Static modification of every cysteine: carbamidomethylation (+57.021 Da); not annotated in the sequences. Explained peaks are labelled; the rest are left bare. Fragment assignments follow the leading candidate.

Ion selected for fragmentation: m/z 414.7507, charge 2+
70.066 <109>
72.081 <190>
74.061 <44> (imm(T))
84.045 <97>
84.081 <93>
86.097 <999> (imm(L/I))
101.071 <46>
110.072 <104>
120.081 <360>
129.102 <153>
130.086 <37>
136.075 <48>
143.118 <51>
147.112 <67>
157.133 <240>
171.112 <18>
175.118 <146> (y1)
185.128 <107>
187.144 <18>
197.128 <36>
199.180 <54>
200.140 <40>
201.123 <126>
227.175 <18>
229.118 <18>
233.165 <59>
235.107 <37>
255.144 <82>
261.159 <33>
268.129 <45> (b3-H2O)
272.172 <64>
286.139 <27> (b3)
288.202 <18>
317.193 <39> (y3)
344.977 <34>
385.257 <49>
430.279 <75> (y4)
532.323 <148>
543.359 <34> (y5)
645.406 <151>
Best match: [Acetyl]-AATLLAAR
Confidence in the match: confident, 99%
PTMs: acetylation on the N-terminus
Theoretical neutral mass: 827.4865 Da
Mass error: +0.4 ppm
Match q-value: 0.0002
Stretches of unproven order: A1-T3

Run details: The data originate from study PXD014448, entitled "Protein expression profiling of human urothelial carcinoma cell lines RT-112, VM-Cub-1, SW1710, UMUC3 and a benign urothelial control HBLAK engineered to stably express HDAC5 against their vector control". Organism(s): Homo sapiens. Sample details: strain: VM-CUB-1; material: cultured cells; genotype: HDAC5 overexpression (lentiviral); health: urothelial carcinoma; medium: DMEM GlutaMAX with 10% fetal calf serum. The proteins had been digested by trypsin. Peptides were fragmented with HCD and the spectra were recorded on Q Exactive.